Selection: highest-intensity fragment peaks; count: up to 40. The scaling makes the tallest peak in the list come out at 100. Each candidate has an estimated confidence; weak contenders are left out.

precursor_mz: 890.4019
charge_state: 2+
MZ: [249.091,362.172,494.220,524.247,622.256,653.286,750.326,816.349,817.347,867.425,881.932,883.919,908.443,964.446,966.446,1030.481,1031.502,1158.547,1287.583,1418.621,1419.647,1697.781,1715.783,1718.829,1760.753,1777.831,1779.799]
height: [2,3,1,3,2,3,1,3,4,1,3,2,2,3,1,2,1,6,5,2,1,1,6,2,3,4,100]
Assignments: 524.247 (y4); 653.286 (y5); 816.349 (y6); 1030.481 (y7); 1158.547 (y8); 1287.583 (y9); 1418.621 (y10); 249.091 (b2); 362.172 (b3); 622.256 (b5); 964.446 (b7); 1779.799 (parent)
Putative IDs:
- M[Oxidation]TIMEQK[hydroxyisobutyryl]YEGEYR | 90%
Elemental formula: C76H118N18O27S2 | Monoisotopic mass: 1778.7855 Da | Bond coverage: 8 of 12 | Protein: ATP-binding cassette sub-family D member 3 (Abcd3, P55096) | Protein positions: 254-266

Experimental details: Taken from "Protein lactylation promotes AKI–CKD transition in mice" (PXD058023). Species sampled: Mus musculus. The peptides result from digestion with trypsin. Instrument = timsTOF Pro. The software merged each recognised isotope cluster into one peak at charge 1.